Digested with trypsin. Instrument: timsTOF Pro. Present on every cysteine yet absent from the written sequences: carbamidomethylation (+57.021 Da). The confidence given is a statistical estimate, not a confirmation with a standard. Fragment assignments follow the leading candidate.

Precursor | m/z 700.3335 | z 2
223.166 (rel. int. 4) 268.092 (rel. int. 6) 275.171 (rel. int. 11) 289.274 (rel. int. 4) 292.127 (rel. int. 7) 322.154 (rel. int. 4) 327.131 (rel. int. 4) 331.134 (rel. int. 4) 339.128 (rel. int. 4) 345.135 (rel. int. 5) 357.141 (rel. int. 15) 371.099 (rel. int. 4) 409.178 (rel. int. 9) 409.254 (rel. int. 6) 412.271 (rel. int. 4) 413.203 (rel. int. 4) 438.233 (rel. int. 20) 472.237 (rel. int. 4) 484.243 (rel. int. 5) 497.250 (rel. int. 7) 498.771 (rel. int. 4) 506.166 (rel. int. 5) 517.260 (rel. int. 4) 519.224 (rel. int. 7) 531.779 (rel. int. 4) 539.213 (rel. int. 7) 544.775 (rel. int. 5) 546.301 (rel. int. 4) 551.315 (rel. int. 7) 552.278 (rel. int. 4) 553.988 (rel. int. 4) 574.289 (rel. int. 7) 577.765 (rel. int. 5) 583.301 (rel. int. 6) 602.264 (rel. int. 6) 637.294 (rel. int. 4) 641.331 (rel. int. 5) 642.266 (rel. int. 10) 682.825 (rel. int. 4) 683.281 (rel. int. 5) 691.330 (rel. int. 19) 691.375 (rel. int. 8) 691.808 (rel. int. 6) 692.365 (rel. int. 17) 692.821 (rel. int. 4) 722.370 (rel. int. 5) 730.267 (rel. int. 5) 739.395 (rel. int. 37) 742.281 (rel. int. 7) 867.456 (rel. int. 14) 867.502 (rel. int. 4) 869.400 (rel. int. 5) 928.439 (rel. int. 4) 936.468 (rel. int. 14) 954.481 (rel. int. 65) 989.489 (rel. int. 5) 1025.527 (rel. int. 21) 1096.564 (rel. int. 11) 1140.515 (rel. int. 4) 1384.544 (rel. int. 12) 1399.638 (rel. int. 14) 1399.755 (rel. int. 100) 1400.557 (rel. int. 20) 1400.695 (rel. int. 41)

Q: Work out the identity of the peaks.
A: 275.171 [y2 +QK], 438.233 [y3 +Y], 551.315 [y4 +I], 739.395 [y6 +TS], 867.456 [y7 +Q], 954.481 [y8 +S], 1025.527 [y9 +A], 1096.564 [y10 +A], 722.370 [y6-NH3], 936.468 [y8-H2O], 583.301 [y11-H2O 2+], 357.141 [b4-H2O], 691.330 [p-H2O 2+]

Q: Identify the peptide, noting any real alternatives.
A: ESSAASQTSIYQK
Certainty: very high, 99%
Other candidates: none

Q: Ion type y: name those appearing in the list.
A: y2, y3, y4, y6, y7, y8, y9 and y10.

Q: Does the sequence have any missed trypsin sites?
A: No site was missed.

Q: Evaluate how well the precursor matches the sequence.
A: theoretical_mz=700.3386; error=-7.3 ppm.

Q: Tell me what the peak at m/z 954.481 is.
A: m/z 954.481: y8, the last 8 residues (SQTSIYQK), charge 1+.